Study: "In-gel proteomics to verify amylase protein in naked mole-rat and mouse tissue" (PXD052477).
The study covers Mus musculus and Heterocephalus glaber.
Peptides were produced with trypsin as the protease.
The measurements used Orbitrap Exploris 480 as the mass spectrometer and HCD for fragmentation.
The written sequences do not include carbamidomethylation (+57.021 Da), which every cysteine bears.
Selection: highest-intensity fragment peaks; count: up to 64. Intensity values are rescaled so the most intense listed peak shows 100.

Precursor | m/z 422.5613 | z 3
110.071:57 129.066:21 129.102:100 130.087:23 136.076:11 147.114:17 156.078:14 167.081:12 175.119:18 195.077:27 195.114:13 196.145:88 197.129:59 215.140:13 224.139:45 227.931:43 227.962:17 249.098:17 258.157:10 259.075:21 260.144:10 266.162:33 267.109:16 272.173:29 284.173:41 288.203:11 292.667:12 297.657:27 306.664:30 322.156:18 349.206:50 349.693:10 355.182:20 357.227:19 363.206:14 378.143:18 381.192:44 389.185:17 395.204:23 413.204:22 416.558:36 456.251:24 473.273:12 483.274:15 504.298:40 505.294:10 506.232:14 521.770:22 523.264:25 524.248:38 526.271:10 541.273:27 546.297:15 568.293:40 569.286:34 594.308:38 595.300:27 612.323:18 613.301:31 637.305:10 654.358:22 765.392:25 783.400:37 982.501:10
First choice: none found
Neutral mass: 1264.662 Da